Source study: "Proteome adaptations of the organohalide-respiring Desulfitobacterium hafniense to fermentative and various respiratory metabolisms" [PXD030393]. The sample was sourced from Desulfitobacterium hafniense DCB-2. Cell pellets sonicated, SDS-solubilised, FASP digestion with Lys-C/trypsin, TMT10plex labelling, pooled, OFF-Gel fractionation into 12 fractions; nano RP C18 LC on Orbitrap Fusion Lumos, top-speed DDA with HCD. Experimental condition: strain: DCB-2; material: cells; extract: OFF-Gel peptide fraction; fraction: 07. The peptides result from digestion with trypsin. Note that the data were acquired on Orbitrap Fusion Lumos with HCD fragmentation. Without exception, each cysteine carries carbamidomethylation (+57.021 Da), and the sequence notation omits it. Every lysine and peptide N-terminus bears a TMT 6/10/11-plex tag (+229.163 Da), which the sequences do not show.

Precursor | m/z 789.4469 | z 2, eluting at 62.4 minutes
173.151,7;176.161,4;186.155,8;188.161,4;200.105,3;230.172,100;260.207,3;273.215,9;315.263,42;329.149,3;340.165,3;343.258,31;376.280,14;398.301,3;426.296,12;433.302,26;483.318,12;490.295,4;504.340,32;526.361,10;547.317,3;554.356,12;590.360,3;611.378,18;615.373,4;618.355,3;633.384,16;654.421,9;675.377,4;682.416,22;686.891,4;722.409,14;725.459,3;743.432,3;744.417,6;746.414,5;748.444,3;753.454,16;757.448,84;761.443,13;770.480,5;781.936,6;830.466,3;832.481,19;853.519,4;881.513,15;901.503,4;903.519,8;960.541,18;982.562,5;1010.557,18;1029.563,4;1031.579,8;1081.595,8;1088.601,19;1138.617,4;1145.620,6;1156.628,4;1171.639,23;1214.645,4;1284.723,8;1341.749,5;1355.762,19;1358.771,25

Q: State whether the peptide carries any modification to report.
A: Modified: yes (oxidation on M2).

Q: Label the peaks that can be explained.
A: 376.280 y1+, 433.302 y2+, 504.340 y3+, 633.384 y4+, 761.443 y5+, 832.481 y6+, 903.519 y7+, 960.541 y8+, 1031.579 y9+, 1088.601 y10+, 343.258 b1+, 490.295 b2+, 547.317 b3+, 618.355 b4+, 675.377 b5+, 746.414 b6+, 615.373 y4-H2O+, 743.432 y5-H2O+, 744.417 y5-NH3+, 1171.639 y11-CH4SO+, 426.296 b2-CH4SO+, 483.318 b3-CH4SO+, 554.356 b4-CH4SO+, 611.378 b5-CH4SO+, 682.416 b6-CH4SO+, 753.454 b7-CH4SO+, 881.513 b8-CH4SO+, 1010.557 b9-CH4SO+, 1081.595 b10-CH4SO+, 1138.617 b11-CH4SO+, 315.263 a1+, 590.360 a4+, 757.448 parent-CH4SO++, 200.105 internal-AGA, 329.149 internal-AQE, 230.172 cleaved tag

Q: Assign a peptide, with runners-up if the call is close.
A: LM[Oxidation]GAGAAQEAGK 99%

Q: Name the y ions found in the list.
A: y1, y2, y3, y4, y5, y6, y7, y8, y9 and y10.

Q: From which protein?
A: Iron-containing alcohol dehydrogenase (Dhaf_0514, B8FUT5), residues 17 to 28.